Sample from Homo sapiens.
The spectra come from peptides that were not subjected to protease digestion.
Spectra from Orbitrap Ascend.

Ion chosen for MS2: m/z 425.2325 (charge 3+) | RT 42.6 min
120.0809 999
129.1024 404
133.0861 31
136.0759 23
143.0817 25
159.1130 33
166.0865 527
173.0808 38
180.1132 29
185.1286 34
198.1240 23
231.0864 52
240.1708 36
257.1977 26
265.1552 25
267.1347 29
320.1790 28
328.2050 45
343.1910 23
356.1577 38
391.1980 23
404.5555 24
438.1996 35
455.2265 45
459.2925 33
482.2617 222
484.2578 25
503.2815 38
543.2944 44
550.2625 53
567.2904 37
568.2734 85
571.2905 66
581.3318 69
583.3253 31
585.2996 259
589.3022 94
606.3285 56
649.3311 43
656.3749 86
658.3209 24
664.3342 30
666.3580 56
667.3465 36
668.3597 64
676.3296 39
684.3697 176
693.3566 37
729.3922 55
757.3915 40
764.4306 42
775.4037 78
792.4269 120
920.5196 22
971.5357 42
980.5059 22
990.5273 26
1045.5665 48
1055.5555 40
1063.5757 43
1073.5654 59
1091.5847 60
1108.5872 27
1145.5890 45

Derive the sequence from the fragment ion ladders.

With a charge of 3+, the precursor at m/z 425.2325 amounts to 1272.676 Da as a neutral molecule.

y series, read from the C-terminus, beginning at water plus a proton (19.018):
y1 166.0865: +147.0687 = F
y2 267.1347: +101.0482 = T
y4 482.2617: +215.1270 = a gap consistent with K + S
y5 581.3318: +99.0701 = V
y6 668.3597: +87.0279 = S
y(n) 1145.5890: +477.2293 = a gap that this step does not resolve
Remainder from the last y ion to MH+: 128.09 = K

b-ion series, N-terminus onward, starting at 1.007 (a proton):
b2 257.1977: +256.1904 = perhaps K + K
b(n) 606.3285: +349.1308 = a gap consistent with W + Y
b(n) 693.3566: +87.0281 = S
b(n) 792.4269: +99.0703 = V
b(n) 920.5196: +128.0927 = K
Final b -> MH+ less water: 335.15 = a gap that this step does not resolve

Joining the ladders at b 257.1977 and y 1145.5890: 128.10 = K
Joining the ladders at b 920.5196 and y 267.1347: 87.04 = S

Result: KK[349.1308 Da]SVKSTF, incomplete where a mass is shown.

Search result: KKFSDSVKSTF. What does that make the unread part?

349.1308 = FSD (calculated 349.127)
Total: 1272.671 Da calculated, 1272.676 Da from the precursor.

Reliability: 0.99
Annotation: {"imm(F)": 120.08, "b(2)^2": 129.10, "y(1)": 166.09, "b(2)-17": 240.17, "b(2)": 257.20, "y(2)": 267.13, "y(4)": 482.26, "y(5)": 581.33, "b(5)-17": 589.30, "b(5)": 606.33, "y(6)": 668.36, "b(6)-17": 676.33, "b(6)": 693.36, "a(7)": 764.43, "b(7)-17": 775.40, "b(7)": 792.43, "b(8)": 920.52, "b(9)-17": 990.53, "b(10)-17": 1091.58, "y(10)": 1145.59}